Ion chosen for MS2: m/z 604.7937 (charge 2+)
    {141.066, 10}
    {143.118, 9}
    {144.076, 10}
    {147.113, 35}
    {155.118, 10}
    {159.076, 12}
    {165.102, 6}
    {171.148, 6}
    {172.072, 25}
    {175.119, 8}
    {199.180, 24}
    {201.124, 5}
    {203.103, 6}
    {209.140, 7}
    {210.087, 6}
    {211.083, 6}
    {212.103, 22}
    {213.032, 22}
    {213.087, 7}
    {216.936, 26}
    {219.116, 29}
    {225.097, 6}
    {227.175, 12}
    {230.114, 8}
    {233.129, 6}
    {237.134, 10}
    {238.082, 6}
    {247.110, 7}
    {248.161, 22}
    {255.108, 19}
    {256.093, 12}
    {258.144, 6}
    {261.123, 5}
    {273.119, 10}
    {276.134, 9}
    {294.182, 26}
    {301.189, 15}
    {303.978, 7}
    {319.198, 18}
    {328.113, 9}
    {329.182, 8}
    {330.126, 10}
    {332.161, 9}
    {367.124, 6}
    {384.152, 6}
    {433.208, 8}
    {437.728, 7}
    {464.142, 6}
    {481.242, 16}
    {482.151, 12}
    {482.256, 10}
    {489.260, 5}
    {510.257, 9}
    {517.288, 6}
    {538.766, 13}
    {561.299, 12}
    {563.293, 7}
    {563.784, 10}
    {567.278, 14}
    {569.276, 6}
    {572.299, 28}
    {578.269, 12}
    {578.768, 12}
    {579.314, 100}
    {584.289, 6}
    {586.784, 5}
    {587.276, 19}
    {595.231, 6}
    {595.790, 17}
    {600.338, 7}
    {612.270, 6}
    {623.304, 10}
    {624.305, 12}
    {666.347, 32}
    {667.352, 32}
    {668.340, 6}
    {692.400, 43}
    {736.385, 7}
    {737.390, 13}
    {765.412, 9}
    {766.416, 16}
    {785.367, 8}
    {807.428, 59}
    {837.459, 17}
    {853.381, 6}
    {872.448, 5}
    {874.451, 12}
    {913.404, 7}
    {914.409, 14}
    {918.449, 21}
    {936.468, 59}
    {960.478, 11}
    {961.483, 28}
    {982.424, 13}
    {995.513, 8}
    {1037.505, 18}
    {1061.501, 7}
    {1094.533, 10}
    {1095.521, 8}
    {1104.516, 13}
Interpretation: NGTEDLPYATK 0.99
Mods: none | Molecular formula: C52H81N13O20 | Theoretical neutral mass: 1207.5721 Da | Cleavages seen: 10 of 10 | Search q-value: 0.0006 | From protein: Sterol-4-alpha-carboxylate 3-dehydrogenase, decarboxylating (NSDHL, Q3ZBE9) | Protein's organism: Bos taurus | Residues whose order the peaks leave open: none
Peak assignments:
y1	147.113
y2	248.161
y3	319.198
y4	482.256
y5	579.314
y6	692.400
y7	807.428
y8	936.468
y9	1037.505
y10	1094.533
b2	172.072
b3	273.119
y3-H2O	301.189
y5-H2O	561.299
y8-H2O	918.449
y9-H2O²⁺	510.257
y10-H2O²⁺	538.766
b3-H2O	255.108
b3-NH3	256.093
b4-H2O	384.152
b6-H2O	612.270
a2	144.076
parent-H2O²⁺	595.790
internal PYA	332.161
internal PYAT	433.208

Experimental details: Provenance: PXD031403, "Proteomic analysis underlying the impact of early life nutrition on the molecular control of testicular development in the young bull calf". The analysed material came from Bos taurus. Experimental condition: material: testes parenchyma. The proteins had been digested by trypsin. Acquisition details: instrument Q Exactive, fragmentation HCD.